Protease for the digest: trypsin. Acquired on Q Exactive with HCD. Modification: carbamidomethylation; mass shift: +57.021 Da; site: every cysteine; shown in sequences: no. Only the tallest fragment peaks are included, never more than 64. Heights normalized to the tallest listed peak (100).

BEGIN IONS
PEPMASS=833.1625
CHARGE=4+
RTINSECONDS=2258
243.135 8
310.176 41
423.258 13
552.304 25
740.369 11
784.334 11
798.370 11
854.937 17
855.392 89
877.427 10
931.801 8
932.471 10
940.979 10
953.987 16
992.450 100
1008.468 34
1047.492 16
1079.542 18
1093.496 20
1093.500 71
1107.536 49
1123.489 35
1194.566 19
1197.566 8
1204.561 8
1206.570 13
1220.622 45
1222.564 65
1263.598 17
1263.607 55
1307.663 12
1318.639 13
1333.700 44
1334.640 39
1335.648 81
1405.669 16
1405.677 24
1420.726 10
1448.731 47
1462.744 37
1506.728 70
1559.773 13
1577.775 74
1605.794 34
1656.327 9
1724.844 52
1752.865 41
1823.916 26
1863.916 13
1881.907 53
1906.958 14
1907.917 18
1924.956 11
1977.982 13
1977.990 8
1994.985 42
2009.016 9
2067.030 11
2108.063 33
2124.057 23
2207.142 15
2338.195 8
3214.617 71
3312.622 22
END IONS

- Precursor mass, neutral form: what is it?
  Evaluating 4 × (m/z − 1.00728) gives 3328.621 Da.

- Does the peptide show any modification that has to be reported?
  No, nothing to report.

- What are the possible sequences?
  {"DPNEKRDHMVLLEFVTAAGITHGMDELYK": "confident, 99%"}

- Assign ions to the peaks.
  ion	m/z
y2	310.176
y3	423.258
y4	552.304
y6	798.370
y9	1093.500
y11	1263.607
y12	1334.640
y13	1405.677
y14	1506.728
y15	1605.794
y16	1752.865
y17	1881.907
y18	1994.985
y19	2108.063
y20	2207.142
y28	3214.617
b6	740.369
b7	855.392
b8	992.450
b9	1123.489
b10	1222.564
b11	1335.648
b12	1448.731
b13	1577.775
b14	1724.844
b15	1823.916
b16	1924.956
b18	2067.030
b19	2124.057
b21	2338.195
b10-H2O	1204.561
b13-H2O	1559.773
b16-H2O	1906.958
b16-NH3	1907.917
b17-H2O	1977.982
a10	1194.566
internal LE	243.135

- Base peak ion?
  m/z 992.450 = b8; the first 8 residues (DPNEKRDH), charge 1+.

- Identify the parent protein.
  Green fluorescent protein (GFP, P42212, Aequorea victoria), residues 210 to 238.

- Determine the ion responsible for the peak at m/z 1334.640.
  Ion y12 is the peak at m/z 1334.640: the last 12 residues (AGITHGMDELYK), charge 1+.

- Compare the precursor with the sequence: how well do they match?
  Theoretical m/z 833.1628; mass error -0.3 ppm.